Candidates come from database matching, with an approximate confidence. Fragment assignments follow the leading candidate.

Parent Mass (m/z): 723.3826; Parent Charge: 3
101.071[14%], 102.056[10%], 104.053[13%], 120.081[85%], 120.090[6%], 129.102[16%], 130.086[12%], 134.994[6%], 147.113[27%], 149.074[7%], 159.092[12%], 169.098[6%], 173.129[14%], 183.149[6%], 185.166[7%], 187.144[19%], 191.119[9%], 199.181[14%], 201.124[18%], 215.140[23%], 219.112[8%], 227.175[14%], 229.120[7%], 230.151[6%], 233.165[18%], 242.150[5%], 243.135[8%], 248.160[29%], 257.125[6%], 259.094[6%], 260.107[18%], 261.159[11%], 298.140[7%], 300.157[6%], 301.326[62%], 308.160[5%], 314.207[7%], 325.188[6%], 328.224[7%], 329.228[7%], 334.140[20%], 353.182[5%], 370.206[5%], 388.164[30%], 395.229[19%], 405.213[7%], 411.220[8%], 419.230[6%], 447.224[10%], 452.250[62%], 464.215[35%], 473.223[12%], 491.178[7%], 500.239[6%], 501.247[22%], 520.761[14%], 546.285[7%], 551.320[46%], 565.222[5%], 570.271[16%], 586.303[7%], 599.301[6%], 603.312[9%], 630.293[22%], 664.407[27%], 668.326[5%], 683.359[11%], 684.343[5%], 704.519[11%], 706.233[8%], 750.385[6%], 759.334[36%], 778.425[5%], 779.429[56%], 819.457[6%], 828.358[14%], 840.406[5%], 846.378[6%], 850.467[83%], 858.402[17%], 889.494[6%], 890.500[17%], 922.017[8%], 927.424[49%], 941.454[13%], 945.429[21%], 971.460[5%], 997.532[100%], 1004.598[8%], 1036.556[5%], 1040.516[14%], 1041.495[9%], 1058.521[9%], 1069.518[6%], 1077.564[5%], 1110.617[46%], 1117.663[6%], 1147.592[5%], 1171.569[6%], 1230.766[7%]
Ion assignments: 147.113: y1; 248.160: y2; 395.229: y3; 452.250: y4; 551.320: y5; 664.407: y6; 779.429: y7; 850.467: y8; 997.532: y9; 1110.617: y10; 260.107: b2; 388.164: b3; 501.247: b4; 630.293: b5; 759.334: b6; 858.402: b7; 945.429: b8; 1058.521: b9; 129.102: y1-H2O; 130.086: y1-NH3; 230.151: y2-H2O; 927.424: b8-H2O; 1040.516: b9-H2O; 1041.495: b9-NH3; 173.129: internal SI-CO; 191.119: internal FA-CO; 199.181: internal IL-CO; 201.124: internal SI; 215.140: internal IE-CO; 219.112: internal FA; 227.175: internal IL; 229.120: internal EV; 233.165: internal LF-CO; 242.150: internal QI; 243.135: internal IE; 257.125: internal QQ; 259.094: internal EE; 261.159: internal LF; 300.157: internal ADI; 314.207: internal SIL; 334.140: internal FAD; 370.206: internal QQI; 405.213: internal VGFT; 447.224: internal LFAD; 101.071: Imm-Q; 102.056: Imm-E; 104.053: Imm-M; 120.081: Imm-F
Possible identities:
1. MQQIEEVSILFADIVGFTK	99%
Modifications: none; Chemical formula: C99H158N22O30S; Precursor error: +1.1 ppm; Share of listed intensity explained: 70%; Bonds covered: 17 of 18; Protein match: Adenylate cyclase type 9 (Adcy9, P51830); Species: Mus musculus; Residues the ladder does not order: M1-Q2

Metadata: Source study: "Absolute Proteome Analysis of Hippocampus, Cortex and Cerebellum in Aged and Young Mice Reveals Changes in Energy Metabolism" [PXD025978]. This one is from Mus musculus. Brain regions lysed in SDS; MED FASP digestion with LysC then trypsin without cysteine alkylation; LC-MS/MS on Q Exactive HF; MaxQuant analysis with total protein approach quantification. Recorded for this sample: strain: C57BL/10J; extract: SDS lysate, MED FASP LysC and trypsin digest. Proteolytic enzyme: trypsin. The peptide ions were fragmented by HCD; the mass spectrometer was Q Exactive HF.